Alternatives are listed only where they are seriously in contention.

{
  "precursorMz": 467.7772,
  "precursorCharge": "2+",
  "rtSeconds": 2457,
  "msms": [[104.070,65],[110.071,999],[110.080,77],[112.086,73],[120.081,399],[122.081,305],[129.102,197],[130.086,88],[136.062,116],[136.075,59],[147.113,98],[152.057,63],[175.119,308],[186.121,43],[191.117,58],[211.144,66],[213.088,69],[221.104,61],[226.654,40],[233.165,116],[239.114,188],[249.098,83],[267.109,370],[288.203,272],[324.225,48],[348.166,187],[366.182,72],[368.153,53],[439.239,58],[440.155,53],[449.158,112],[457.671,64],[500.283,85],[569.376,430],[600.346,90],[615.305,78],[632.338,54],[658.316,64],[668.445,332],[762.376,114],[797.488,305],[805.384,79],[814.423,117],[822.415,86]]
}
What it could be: {"HEVPLLAR": "very high, 98%"}
PTMs: none; Molecular formula: C42H71N13O11; Monoisotopic mass: 933.5396 Da; Precursor error: +0.3 ppm; Explained intensity: 50%; Backbone bonds with an ion: 4 of 7; Source protein: adenosylhomocysteine nucleosidase (mtnN, Q1LIF6); Species: Cupriavidus metallidurans
Identified fragments:
m/z 110.071: imm(H)
m/z 569.376: y5
m/z 267.109: b2
m/z 668.445: y6
m/z 175.119: y1
m/z 797.488: y7
m/z 239.114: a2
m/z 348.166: b3-H2O
m/z 249.098: b2-H2O
m/z 112.086: imm(R-NH3)
m/z 211.144: int(PL)

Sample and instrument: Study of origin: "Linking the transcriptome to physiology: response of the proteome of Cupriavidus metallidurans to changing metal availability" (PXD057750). Sample: Cupriavidus metallidurans CH34. Digestion enzyme: trypsin. The mass spectrometer used was Orbitrap Exploris 480, with HCD as the fragmentation method.